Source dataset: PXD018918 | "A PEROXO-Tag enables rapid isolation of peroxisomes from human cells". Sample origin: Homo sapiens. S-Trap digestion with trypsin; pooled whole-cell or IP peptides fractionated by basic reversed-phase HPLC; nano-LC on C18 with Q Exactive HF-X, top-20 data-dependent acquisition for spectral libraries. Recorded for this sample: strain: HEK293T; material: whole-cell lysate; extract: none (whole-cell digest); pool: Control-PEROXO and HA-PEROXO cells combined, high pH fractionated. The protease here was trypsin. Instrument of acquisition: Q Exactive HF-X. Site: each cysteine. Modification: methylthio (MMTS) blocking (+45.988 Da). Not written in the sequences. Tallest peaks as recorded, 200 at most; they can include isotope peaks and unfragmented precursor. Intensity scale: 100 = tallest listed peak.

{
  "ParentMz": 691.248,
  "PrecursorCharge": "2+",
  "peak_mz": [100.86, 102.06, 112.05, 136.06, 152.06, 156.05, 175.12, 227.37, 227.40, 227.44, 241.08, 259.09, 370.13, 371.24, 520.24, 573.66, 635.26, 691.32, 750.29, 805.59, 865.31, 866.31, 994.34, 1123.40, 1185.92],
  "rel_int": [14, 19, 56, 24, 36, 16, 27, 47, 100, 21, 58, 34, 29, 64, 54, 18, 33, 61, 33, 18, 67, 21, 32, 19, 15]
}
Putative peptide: EEEEDDDCPVR 99%
Modifications: only the fixed ones; Molecular formula: C52H80N14O26S2; Calculated mass: 1380.4810 Da; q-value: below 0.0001; Protein match: Coiled-coil domain-containing protein 117 (CCDC117, Q8IWD4); Organism: Homo sapiens; Residues whose order the peaks leave open: P9-V10
Peak identities:
102.06 → a1
175.12 → y1
241.08 → b2-H2O
259.09 → b2
370.13 → b3-H2O
371.24 → y3
520.24 → y4
635.26 → y5
750.29 → y6
865.31 → y7
866.31 → y7 13C
994.34 → y8
1123.40 → y9